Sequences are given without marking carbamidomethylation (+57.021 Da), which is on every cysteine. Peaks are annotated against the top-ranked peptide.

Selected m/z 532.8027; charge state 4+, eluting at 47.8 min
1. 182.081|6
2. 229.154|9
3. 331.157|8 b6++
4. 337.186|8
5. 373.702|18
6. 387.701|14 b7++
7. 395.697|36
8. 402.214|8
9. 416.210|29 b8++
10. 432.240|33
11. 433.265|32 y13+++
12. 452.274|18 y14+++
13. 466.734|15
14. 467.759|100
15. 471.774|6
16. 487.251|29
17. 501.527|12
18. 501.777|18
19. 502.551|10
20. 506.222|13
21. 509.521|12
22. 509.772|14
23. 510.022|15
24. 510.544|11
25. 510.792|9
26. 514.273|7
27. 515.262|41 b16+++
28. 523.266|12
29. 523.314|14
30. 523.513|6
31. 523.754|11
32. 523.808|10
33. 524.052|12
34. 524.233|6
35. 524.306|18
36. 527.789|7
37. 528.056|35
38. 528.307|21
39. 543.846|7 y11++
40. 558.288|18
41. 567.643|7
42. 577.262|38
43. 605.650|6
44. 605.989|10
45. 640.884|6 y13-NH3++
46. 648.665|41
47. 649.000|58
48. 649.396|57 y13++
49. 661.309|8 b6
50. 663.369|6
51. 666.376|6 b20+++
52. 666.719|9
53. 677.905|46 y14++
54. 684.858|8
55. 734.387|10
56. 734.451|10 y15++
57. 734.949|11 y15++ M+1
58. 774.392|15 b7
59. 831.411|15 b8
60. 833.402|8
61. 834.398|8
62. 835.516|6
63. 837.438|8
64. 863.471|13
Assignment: SSRVACIGPNGAGKSTLIKVL, highly likely
Modified residues: only the fixed ones
Molecular formula: C91H162N28O28S
Theoretical neutral mass: 2127.1834 Da
Intensity explained: 29%
Bonds covered: 6 of 20
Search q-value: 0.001
Order not fixed by the main ion series: S1-C6, P9-N10, G11-T16, L17-V20

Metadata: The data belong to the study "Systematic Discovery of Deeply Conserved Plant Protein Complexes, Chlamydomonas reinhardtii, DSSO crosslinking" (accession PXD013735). Sample from Chlamydomonas reinhardtii. Sample conditions: run type: fraction series; strain: UTEX 90; material: whole-cell native extract; treatment: DSSO crosslinking (0.5 mM, 1 hour); extract: size exclusion chromatography fraction of native extract; fraction: SEC fraction 15. Protein cleavage by chymotrypsin. Fragment spectra were generated by CID and measured on Orbitrap Fusion Lumos.